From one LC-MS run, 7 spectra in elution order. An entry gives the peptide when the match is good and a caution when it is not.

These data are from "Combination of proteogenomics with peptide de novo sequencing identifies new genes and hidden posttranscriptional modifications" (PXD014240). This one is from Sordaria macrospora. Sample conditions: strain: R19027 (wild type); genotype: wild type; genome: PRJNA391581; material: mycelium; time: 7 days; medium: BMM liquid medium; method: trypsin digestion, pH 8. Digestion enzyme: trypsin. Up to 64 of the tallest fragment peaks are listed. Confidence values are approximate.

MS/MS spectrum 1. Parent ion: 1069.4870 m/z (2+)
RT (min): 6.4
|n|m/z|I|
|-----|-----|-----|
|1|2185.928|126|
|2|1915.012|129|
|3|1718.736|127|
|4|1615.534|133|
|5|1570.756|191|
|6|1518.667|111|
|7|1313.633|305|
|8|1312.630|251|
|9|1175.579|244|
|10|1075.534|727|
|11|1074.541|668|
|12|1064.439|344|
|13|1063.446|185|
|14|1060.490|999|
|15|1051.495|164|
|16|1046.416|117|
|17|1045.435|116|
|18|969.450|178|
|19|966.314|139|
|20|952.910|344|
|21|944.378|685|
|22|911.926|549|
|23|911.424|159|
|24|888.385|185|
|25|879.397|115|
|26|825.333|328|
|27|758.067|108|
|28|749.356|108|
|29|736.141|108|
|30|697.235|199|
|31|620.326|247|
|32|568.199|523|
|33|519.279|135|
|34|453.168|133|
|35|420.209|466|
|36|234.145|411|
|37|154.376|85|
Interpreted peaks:
* 1060.490 = precursor-17(2+)
* 944.378 = b8-18
* 1074.541 = y10
* 911.926 = y16(2+) isotope
* 568.199 = b5
* 420.209 = y4
* 234.145 = y2
* 825.333 = b7
* 1313.633 = y12 isotope
* 1312.630 = y12
* 620.326 = y6
* 1175.579 = y11
* 697.235 = b6
* 1063.446 = b9
* 911.424 = y16(2+)
* 519.279 = y5
* 453.168 = b4
* 1046.416 = b9-17
* 1045.435 = b9-18
* 879.397 = b16-17(2+)
* 749.356 = y7
Best candidate: AEDHDEKHTPVEETVGESK as its M+1 isotope
ID confidence: 0.99
Molecular formula: C88H137N25O37 | Species: Sordaria macrospora | Precursor neutral mass: 2136.959 Da (M+1 peak)

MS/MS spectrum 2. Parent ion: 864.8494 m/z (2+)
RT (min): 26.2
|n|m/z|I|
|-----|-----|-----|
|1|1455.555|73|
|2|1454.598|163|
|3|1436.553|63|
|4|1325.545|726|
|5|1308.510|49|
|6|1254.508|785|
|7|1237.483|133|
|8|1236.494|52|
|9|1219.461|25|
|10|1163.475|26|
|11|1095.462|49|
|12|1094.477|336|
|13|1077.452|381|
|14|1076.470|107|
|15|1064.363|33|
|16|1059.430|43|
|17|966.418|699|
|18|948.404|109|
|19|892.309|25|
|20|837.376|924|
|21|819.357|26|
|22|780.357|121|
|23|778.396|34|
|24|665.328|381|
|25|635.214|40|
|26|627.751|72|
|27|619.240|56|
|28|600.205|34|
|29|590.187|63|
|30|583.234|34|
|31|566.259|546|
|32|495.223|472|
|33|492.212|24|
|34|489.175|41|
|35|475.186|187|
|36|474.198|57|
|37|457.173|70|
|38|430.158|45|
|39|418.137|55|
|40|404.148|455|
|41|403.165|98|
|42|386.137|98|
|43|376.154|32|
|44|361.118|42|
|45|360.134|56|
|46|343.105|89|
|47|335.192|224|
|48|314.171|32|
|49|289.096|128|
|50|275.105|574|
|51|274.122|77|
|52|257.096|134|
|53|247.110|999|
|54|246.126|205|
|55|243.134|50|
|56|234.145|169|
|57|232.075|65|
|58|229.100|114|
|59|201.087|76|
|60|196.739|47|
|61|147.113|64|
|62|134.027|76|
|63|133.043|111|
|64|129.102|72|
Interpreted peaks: no ion series assigned
Best candidate: unassigned
Precursor neutral mass: 1727.684 Da

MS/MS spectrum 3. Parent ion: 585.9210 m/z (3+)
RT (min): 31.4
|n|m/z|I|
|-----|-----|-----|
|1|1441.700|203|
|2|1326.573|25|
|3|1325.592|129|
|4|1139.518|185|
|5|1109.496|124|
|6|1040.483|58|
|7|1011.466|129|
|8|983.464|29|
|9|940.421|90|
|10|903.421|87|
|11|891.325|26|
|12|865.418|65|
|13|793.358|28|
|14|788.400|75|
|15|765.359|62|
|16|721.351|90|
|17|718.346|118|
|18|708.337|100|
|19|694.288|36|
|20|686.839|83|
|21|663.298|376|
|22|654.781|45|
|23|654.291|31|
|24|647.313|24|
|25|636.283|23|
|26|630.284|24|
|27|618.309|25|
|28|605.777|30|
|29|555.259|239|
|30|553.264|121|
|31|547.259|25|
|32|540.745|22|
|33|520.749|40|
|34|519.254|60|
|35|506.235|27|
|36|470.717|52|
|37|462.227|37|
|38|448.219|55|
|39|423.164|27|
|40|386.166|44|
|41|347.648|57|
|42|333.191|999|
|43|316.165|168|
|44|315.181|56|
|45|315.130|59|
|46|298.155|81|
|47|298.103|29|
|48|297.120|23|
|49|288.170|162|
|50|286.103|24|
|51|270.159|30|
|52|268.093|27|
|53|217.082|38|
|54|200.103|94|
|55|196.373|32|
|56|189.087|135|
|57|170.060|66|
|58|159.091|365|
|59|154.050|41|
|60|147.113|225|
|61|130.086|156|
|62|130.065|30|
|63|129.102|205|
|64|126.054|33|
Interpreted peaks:
* 333.191 = y2
* 663.298 = b12-98(2+)
* 159.091 = imm W
* 147.113 = y1
* 129.102 = y1-18
* 1441.700 = y12-98
* 1139.518 = b10-98
* 316.165 = y2-17
* 130.086 = y1-17
* 189.087 = a2
* 1325.592 = b12-98
* 1011.466 = b9-98
* 553.264 = precursor-98(3+)
* 718.346 = y6
* 200.103 = internal-AQ
* 721.351 = y12-98(2+)
* 940.421 = b8-98
* 686.839 = y11(2+)
* 865.418 = y7
* 519.254 = y4
* 315.130 = internal-QAD
* 347.648 = b6-98(2+)
* 315.181 = y2-18
* 448.219 = y3
* 470.717 = b8-98(2+)
* 386.166 = internal-AQAD
* 217.082 = b2
* 694.288 = b6-98
* 605.777 = b11-98(2+)
* 793.358 = b7-98
* 506.235 = b9-98(2+)
* 423.164 = b4-98
* 891.325 = b7
* 618.309 = y10(2+)
* 647.313 = y5
* 630.284 = y5-17
* 286.103 = b3-98
Best candidate: SES[Phospho]HDRVFAQADWK
ID confidence: 0.99
Molecular formula: C73H107N22O27P | Species: Sordaria macrospora | Precursor neutral mass: 1754.741 Da

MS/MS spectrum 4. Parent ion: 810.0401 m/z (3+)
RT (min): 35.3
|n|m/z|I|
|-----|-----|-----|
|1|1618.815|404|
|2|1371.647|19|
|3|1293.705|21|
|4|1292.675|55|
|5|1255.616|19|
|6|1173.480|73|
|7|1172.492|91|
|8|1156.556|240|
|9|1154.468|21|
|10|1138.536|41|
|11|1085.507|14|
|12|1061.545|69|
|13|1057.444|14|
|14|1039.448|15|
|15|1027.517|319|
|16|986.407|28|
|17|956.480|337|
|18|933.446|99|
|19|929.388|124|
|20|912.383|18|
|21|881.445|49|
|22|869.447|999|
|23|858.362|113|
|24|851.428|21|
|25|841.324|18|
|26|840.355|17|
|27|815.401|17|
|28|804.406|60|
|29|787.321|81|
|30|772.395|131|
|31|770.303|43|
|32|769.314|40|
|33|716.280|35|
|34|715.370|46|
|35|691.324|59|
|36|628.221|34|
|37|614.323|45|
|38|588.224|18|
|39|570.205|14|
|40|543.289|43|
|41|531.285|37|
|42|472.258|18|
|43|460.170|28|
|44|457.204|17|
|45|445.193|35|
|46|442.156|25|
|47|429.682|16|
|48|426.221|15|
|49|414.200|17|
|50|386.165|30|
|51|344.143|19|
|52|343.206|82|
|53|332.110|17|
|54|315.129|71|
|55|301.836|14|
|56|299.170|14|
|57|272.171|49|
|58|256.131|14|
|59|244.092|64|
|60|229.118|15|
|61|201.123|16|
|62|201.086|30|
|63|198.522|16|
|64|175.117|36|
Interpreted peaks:
* 869.447 = y9
* 956.480 = y10
* 1027.517 = y11
* 1156.556 = y12
* 772.395 = y8
* 929.388 = b10
* 858.362 = b9
* 1172.492 = b13
* 343.206 = y3
* 787.321 = b8
* 315.129 = internal-EQG
* 244.092 = b2
* 272.171 = y2
* 715.370 = y7
* 614.323 = y6
* 770.303 = b8-17
* 543.289 = y5
* 1138.536 = y12-18
* 769.314 = b8-18
* 175.117 = y1
* 716.280 = b7
* 628.221 = b6-17
* 386.165 = internal-EQGA
* 201.086 = internal-EA
* 986.407 = b11
* 460.170 = b4
* 442.156 = b4-18
* 1154.468 = b13-18
* 851.428 = y9-18
* 1255.616 = y13
* 344.143 = internal-DVE
* 472.258 = y4
* 588.224 = b5
* 841.324 = b9-17
* 912.383 = b10-17
* 840.355 = b9-18
* 332.110 = internal-DSE
* 201.123 = internal-VE-28
* 229.118 = internal-VE
* 1039.448 = b12-18
* 426.221 = y9-18(2+)
* 570.205 = b5-18
* 256.131 = internal-ASP
* 1057.444 = b12
Best candidate: QDSEQGAAAAGADVEASPGTAAEAPR as its M+1 isotope
ID confidence: 0.99
Molecular formula: C97H155N31O42 | Species: Sordaria macrospora | Precursor neutral mass: 2427.098 Da (M+1 peak)

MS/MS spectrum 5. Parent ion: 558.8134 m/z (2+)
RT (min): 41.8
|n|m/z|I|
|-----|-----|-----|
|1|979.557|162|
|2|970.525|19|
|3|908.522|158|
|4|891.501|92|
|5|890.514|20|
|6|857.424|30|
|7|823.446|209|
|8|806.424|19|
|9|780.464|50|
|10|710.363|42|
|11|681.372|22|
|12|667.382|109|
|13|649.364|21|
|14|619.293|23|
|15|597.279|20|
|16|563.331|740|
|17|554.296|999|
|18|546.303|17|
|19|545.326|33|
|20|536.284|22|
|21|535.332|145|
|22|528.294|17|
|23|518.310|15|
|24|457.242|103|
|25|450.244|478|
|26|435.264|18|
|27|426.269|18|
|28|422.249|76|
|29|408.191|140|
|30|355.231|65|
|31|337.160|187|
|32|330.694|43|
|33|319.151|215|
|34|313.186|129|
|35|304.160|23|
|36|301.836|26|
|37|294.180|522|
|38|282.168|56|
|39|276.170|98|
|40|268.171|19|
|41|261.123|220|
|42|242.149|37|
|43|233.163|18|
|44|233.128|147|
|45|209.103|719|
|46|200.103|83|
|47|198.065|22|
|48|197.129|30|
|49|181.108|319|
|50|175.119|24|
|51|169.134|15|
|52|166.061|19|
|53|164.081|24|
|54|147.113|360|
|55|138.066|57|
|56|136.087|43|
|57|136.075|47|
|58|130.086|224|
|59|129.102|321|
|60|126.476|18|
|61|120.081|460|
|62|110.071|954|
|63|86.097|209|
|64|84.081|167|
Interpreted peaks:
* 554.296 = y4
* 110.071 = imm H
* 563.331 = b5
* 209.103 = b2
* 294.180 = y2
* 450.244 = b4
* 120.081 = imm F
* 147.113 = y1
* 129.102 = y1-18
* 181.108 = a2
* 130.086 = y1-17
* 261.123 = internal-PY
* 319.151 = b3-18
* 823.446 = b7
* 86.097 = imm L/I
* 337.160 = b3
* 84.081 = imm K-17
* 979.557 = y8
* 908.522 = y7
* 233.128 = internal-PY-28
* 535.332 = a5
* 408.191 = internal-PYF
* 313.186 = internal-AQL
* 667.382 = y5
* 457.242 = y3
* 276.170 = y2-18
* 891.501 = y7-17
* 200.103 = internal-AQ
* 422.249 = a4
* 355.231 = internal-QLI
* 282.168 = b5(2+)
* 780.464 = y6
* 136.075 = imm Y
* 330.694 = b6(2+)
* 242.149 = internal-QL
* 536.284 = y4-18
* 806.424 = b7-17
* 426.269 = internal-AQLI
* 546.303 = b5-17
Best candidate: HAQLIPYFK
ID confidence: 0.99
Molecular formula: C55H81N13O12 | Species: Sordaria macrospora | Precursor neutral mass: 1115.612 Da

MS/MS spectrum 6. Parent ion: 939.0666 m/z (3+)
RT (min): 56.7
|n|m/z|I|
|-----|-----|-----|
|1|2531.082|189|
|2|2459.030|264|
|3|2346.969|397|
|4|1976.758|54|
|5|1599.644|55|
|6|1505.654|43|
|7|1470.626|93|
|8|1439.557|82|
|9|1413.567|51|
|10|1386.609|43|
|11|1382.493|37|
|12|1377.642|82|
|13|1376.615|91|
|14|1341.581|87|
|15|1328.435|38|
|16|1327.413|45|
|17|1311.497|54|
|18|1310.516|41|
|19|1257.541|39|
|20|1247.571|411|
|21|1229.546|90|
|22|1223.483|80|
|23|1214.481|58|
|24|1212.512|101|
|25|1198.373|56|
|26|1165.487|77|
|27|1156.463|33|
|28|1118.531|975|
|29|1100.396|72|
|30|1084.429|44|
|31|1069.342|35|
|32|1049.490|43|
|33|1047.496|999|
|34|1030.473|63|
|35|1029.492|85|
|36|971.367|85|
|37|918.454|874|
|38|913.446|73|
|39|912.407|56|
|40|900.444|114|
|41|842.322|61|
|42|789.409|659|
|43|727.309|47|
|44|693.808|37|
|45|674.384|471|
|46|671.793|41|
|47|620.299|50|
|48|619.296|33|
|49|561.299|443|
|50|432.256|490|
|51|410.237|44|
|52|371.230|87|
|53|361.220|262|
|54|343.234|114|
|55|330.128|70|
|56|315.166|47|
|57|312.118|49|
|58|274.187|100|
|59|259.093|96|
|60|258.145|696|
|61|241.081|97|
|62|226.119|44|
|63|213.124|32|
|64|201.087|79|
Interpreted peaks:
* 1047.496 = y9
* 1118.531 = y10
* 918.454 = y8
* 258.145 = b3
* 789.409 = y7
* 432.256 = y4
* 674.384 = y6
* 561.299 = y5
* 1247.571 = y11
* 2346.969 = y22-98
* 361.220 = y3
* 2531.082 = y24-98
* 900.444 = y8-18
* 343.234 = a4
* 274.187 = y2
* 241.081 = internal-EE-18
* 259.093 = internal-EE
* 1470.626 = b15-98
* 1376.615 = y12
* 1341.581 = b14-98
* 371.230 = b4
* 1029.492 = y9-18
* 1439.557 = b14
* 201.087 = internal-EA
* 330.128 = internal-EEA
* 1030.473 = y9-17
* 1214.481 = y22-17(2+)
* 1976.758 = y18-98
* 312.118 = internal-EEA-18
* 410.237 = b5-18
* 1505.654 = y13
* 1310.516 = b13
Best candidate: SVAIGANKGDS[Phospho]DDEEEAEEDLEASVR
ID confidence: 0.80
Precursor neutral mass: 2814.178 Da

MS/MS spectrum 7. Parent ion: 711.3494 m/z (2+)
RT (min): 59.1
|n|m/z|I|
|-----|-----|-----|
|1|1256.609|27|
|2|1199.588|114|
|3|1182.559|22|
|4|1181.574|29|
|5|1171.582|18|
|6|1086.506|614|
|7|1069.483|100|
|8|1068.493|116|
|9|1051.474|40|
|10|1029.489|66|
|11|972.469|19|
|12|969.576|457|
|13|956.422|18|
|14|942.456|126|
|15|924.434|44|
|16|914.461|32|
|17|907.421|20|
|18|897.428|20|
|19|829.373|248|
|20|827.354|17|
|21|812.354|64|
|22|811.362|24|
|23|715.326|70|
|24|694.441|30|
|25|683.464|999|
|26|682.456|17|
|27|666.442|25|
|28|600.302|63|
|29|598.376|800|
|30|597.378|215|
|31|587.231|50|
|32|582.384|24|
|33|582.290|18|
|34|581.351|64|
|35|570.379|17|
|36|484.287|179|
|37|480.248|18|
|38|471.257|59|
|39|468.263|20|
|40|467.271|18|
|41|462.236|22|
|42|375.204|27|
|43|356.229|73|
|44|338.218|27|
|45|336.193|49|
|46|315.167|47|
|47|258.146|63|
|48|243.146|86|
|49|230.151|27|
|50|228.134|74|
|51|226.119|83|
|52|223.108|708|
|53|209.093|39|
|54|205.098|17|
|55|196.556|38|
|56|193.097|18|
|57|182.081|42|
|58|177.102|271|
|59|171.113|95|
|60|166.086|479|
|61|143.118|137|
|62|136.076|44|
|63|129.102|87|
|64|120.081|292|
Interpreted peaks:
* 223.108 = y2
* 1086.506 = b10
* 166.086 = y1
* 120.081 = imm F
* 829.373 = b7
* 143.118 = internal-GI-28
* 942.456 = b8
* 1068.493 = b10-18
* 1199.588 = b11
* 1069.483 = b10-17
* 171.113 = internal-GI
* 243.146 = b2
* 226.119 = b2-17
* 228.134 = internal-NL
* 356.229 = b3
* 715.326 = b6
* 1029.489 = b9
* 812.354 = b7-17
* 600.302 = b5
* 258.146 = internal-LSG
* 471.257 = b4
* 336.193 = y3
* 315.167 = internal-NLS
* 924.434 = b8-18
* 914.461 = a8
* 1181.574 = b11-18
* 375.204 = y4-18
* 338.218 = b3-18
* 1256.609 = b12
* 811.362 = b7-18
* 1182.559 = b11-17
* 462.236 = y5-18
* 480.248 = y5
* 582.290 = b5-18
* 205.098 = y2-18
Best candidate: NKLDEDNLSGIGF
ID confidence: 0.99
Molecular formula: C61H96N16O23 | Species: Sordaria macrospora | Precursor neutral mass: 1420.684 Da